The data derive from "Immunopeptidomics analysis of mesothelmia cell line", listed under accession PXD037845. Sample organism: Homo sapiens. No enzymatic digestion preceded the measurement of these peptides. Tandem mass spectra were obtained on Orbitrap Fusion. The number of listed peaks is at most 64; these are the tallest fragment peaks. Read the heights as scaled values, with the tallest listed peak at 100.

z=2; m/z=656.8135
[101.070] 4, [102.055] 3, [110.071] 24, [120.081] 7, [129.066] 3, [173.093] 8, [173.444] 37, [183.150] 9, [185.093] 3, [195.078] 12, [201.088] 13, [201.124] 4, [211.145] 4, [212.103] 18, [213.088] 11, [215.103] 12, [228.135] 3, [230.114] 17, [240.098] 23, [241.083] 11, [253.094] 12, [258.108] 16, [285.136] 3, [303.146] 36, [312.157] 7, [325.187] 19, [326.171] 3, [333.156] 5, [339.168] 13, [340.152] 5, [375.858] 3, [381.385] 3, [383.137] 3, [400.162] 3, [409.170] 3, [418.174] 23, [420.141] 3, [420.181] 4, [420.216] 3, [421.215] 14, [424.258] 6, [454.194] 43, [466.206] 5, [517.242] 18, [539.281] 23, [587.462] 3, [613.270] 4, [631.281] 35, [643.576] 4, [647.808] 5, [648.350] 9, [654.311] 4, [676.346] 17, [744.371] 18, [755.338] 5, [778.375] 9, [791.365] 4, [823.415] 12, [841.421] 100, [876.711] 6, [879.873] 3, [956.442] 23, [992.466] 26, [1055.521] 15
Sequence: QEVDPLNVDHF [very high, 99%]
Modifications: none; Monoisotopic mass: 1311.6095 Da; Precursor error: +2.2 ppm; Bonds covered: 8 of 10; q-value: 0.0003; Order taken from the database: Q1-E2, H10-F11
Matched peaks: 841.421 = y7, 454.194 = b4-H2O, 303.146 = y2, 631.281 = y5, 992.466 = b9-H2O, 110.071 = Imm-H, 539.281 = internal PLNVD, 240.098 = b2-H2O, 418.174 = y3, 956.442 = y8, 325.187 = internal PLN, 744.371 = y6, 517.242 = y4, 230.114 = a2, 676.346 = internal PLNVDH, 258.108 = b2, 1055.521 = y9, 421.215 = y7²⁺, 339.168 = b3-H2O, 253.094 = internal DH, 823.415 = y7-H2O, 215.103 = internal VD, 241.083 = b2-NH3, 213.088 = internal DP, 183.150 = internal PL-CO, 778.375 = b7-H2O, 120.081 = Imm-F, 312.157 = internal VDP, 424.258 = internal PLNV, 647.808 = parent-H2O²⁺, 466.206 = internal NVDH, 340.152 = b3-NH3, 101.070 = a1, 211.145 = internal PL, 613.270 = y5-H2O, 326.171 = internal DPL, 400.162 = y3-H2O, 285.136 = y2-H2O, 102.055 = Imm-E, 185.093 = internal DP-CO, 228.135 = internal LN